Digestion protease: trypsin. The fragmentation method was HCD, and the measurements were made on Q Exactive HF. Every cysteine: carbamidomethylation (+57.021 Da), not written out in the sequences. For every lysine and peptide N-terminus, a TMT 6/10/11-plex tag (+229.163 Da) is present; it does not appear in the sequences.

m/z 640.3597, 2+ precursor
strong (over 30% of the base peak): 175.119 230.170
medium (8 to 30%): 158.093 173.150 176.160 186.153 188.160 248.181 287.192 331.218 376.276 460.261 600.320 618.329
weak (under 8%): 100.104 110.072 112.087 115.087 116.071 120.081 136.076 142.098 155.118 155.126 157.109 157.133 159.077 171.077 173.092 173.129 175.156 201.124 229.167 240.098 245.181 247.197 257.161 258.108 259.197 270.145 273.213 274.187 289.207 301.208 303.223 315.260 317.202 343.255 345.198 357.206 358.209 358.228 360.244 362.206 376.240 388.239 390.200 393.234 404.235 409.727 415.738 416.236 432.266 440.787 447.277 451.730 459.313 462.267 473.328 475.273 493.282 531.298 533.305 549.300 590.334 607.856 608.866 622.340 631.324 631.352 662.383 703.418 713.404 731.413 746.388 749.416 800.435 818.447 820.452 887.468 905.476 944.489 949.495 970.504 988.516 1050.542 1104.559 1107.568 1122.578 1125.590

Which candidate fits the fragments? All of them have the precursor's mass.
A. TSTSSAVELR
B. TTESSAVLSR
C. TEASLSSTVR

TEASLSSTVR (C). Matched b and y ions per candidate: 3 for A, 5 for B and 15 for C.

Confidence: confident, 99%
Marked peaks: 175.119: y1 +R; 274.187: y2 +V; 462.267: y4 +ST; 549.300: y5 +S; 662.383: y6 +L; 749.416: y7 +S; 820.452: y8 +A; 949.495: y9 +E; 331.218: b1 +T; 460.261: b2 +E; 531.298: b3 +A; 618.329: b4 +S; 731.413: b5 +L; 818.447: b6 +S; 905.476: b7 +S; 157.109: y1-18; 158.093: y1-17; 257.161: y2-17; 358.209: y3-17; 600.320: b4-18; 713.404: b5-18; 800.435: b6-18; 887.468: b7-18; 988.516: b8-18; 303.223: a1; 432.266: a2; 590.334: a4; 703.418: a5; 631.352: p-18^2; 112.087: imm(R-17); 230.170: whole tag